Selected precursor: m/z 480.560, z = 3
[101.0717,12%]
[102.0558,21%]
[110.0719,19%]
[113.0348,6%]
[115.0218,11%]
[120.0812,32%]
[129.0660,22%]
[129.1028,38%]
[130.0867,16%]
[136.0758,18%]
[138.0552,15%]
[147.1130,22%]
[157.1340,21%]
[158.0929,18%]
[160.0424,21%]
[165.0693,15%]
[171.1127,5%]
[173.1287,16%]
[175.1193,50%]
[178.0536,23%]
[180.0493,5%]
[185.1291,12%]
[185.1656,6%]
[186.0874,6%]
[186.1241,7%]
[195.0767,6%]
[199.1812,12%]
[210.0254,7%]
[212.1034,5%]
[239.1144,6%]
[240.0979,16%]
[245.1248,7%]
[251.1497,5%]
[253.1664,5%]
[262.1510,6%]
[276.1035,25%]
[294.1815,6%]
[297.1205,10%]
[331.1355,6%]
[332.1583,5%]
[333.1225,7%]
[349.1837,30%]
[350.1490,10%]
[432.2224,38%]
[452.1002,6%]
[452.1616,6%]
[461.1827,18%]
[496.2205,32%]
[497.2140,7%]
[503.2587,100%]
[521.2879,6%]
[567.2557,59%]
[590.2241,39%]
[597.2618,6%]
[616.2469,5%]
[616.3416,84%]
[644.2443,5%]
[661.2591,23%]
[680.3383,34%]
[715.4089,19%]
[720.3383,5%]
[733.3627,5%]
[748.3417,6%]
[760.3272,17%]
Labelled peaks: 175.1193 -> y1 +R; 262.1510 -> y2 +S; 349.1837 -> y3 +S; 496.2205 -> y4 +M(+15.99); 567.2557 -> y5 +A; 680.3383 -> y6 +L; 276.1035 -> b2 +M(+15.99)Q; 333.1225 -> b3 +G; 461.1827 -> b4 +Q; 590.2241 -> b5 +E; 661.2591 -> b6 +A; 760.3272 -> b7 +V; 158.0929 -> y1-NH3; 245.1248 -> y2-NH3; 332.1583 -> y3-NH3; 432.2224 -> y4-CH4SO; 240.0979 -> y4-NH3++; 503.2587 -> y5-CH4SO; 616.3416 -> y6-CH4SO; 715.4089 -> y7-CH4SO; 212.1034 -> b2-CH4SO; 597.2618 -> b6-CH4SO; 720.3383 -> prec++; 101.0717 -> imm Q; 102.0558 -> imm E
Peptide call: M(+15.99)QGQEAVLAM(+15.99)SSR
Reliability: 0.99
Theoretical neutral mass: 1438.6544 Da; Backbone bonds with an ion: 11 of 12; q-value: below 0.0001; Protein: Splicing factor 3B subunit 3 (SF3B3, Q15393); Taxon: Homo sapiens; Order not shown by the fragments: M1-Q2

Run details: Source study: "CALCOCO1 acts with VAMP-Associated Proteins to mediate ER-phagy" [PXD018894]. The sample derives from Homo sapiens. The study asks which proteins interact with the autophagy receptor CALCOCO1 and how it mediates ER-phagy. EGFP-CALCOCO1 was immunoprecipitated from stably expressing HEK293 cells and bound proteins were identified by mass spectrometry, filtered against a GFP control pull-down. The digesting enzyme was trypsin. The measurements used Q Exactive as the mass spectrometer and HCD for fragmentation.